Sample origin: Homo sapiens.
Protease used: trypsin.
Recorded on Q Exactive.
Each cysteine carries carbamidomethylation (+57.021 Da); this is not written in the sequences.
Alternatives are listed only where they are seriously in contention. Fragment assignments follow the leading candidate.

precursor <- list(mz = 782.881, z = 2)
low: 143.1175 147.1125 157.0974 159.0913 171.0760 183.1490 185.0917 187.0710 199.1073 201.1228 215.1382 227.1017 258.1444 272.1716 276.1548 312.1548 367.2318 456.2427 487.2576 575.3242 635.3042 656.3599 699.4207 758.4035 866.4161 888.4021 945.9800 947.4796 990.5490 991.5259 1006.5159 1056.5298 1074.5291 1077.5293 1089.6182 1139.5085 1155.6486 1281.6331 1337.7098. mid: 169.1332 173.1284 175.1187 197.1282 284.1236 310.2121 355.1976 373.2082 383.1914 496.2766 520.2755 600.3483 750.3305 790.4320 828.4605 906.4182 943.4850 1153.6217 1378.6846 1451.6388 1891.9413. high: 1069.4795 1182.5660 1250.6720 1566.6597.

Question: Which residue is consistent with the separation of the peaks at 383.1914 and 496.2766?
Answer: Observed difference: 113.0852. Matching residue: leucine or isoleucine (L/I). Residue mass: 113.0841.

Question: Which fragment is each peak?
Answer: 147.1125 = y1, 169.1332 = PV-CO internal, 187.0710 = b2, 197.1282 = PV internal, 199.1073 = PE-CO internal, 227.1017 = PE internal, 258.1444 = y2-H2O, 276.1548 = y2, 284.1236 = b3, 310.2121 = PVL internal, 312.1548 = DPV internal, 355.1976 = y3-H2O, 373.2082 = y3, 383.1914 = b4, 496.2766 = b5, 520.2755 = y4, 635.3042 = y5, 750.3305 = y6, 888.4021 = y7-H2O, 906.4182 = y7, 1069.4795 = y8, 1182.5660 = y9, 1281.6331 = y10, 1378.6846 = y11

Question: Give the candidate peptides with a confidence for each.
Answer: {"ADPVLYK(fo)DDFPEK": "probable"}

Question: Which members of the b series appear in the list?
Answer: b2, b3, b4 and b5.

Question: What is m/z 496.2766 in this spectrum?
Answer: m/z 496.2766, ion b5, the first 5 residues (ADPVL), charge 1+.

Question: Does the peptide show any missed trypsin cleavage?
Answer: Zero missed sites.

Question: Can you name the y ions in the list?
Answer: y1, y2, y3, y4, y5, y6, y7, y8, y9, y10 and y11.